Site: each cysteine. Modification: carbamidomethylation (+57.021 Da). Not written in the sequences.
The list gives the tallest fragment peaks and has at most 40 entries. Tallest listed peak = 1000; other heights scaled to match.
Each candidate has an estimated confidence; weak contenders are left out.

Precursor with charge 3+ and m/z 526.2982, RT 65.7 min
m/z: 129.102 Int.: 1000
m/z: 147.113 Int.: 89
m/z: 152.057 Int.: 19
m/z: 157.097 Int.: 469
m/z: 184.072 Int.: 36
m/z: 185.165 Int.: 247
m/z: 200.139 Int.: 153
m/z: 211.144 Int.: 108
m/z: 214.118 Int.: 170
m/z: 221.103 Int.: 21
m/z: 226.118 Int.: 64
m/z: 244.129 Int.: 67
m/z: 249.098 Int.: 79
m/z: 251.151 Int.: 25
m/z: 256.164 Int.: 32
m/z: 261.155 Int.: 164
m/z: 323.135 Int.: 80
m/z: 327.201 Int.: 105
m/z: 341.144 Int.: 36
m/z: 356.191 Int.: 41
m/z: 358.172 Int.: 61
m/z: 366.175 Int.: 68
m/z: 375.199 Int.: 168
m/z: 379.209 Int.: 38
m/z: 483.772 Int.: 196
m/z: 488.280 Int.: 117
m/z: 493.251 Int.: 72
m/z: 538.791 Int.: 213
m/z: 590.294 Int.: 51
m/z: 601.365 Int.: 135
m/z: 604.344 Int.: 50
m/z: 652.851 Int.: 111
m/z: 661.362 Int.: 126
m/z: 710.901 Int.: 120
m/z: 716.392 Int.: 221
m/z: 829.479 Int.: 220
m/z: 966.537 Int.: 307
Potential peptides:
* KSSLM[Oxidation]VARSILNNK: 0.90
Monoisotopic mass: 1575.8767 Da; Matched intensity: 34%; Bond coverage: 5 of 13; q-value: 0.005; Protein's organism: Homo sapiens; Stretches of unproven order: K1-S9
Fragment matches:
| m/z | ion |
|---|---|
| 147.11 | y(1) |
| 261.16 | y(2) |
| 375.20 | y(3) |
| 488.28 | y(4) |
| 601.37 | y(5) |
| 129.10 | y(1)-H2O |
| 244.13 | y(2)-NH3 |
| 358.17 | y(3)-NH3 |

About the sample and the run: The sample under study is from Homo sapiens. Digestion of the proteins employed trypsin. MS used: Q Exactive Plus.